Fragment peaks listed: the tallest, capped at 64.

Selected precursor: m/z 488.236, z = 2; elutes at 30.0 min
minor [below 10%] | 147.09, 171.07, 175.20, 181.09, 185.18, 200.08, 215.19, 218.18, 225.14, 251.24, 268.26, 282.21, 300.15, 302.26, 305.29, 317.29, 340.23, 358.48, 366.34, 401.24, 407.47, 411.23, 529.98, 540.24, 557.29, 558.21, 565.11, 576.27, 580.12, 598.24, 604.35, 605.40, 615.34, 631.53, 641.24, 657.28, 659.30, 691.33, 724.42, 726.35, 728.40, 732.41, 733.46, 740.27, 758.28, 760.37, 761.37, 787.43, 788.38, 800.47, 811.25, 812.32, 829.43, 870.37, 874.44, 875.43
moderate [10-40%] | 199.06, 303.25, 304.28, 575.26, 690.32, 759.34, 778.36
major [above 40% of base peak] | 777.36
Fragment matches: 147.09: y1; 171.07: a2; 181.09: b2-18; 199.06: b2; 218.18: y2; 300.15: y3-17; 317.29: y3; 401.24: b4; 557.29: y5-18; 575.26: y5; 576.27: y5 isotope; 641.24: b6-18; 659.30: b6; 690.32: y6; 691.33: y6 isotope; 740.27: b7-18; 758.28: b7; 759.34: y7-18; 777.36: y7; 778.36: y7 isotope; 811.25: b8-18; 812.32: b8-18 isotope; 829.43: b8; 874.44: y8; 875.43: y8 isotope
First choice: TPSDEEVAK, 0.99
Chemical formula: C40H66N10O18 | Calculated mass: 974.4557 Da | Matched intensity: 69% | Cleavages seen: 7 of 8 | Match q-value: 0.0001 | Organism: Bdellovibrio bacteriovorus | Precursor neutral mass: 974.457 Da

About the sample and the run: The sample was digested using trypsin. Fragmentation | CID. Low-resolution MS/MS; allow 0.5 m/z on fragment masses.